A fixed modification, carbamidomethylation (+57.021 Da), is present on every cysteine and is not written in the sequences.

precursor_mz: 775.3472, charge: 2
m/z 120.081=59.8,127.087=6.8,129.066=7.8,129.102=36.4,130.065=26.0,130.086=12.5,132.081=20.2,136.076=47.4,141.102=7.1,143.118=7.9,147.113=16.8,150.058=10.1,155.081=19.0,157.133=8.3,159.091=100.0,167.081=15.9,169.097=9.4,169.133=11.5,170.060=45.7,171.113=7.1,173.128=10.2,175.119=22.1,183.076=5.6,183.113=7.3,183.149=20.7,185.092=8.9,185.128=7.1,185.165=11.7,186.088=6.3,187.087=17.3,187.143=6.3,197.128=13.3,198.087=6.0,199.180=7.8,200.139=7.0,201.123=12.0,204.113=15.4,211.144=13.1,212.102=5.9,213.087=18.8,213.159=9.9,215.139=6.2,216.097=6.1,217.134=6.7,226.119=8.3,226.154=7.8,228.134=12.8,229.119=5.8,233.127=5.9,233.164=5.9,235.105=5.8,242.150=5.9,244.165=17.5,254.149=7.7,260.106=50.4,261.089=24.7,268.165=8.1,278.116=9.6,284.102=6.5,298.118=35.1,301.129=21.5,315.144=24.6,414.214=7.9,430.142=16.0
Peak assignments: nothing assigned
Peptide call: none found
Precursor neutral mass: 1548.680 Da

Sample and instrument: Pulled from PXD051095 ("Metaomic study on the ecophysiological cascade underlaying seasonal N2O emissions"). Conditions of this sample: organism: wastewater treatment plant microbial community; extract: total protein, tryptic peptides. Enzymatic digestion was performed using trypsin. Acquisition details: instrument Q Exactive Plus, fragmentation HCD.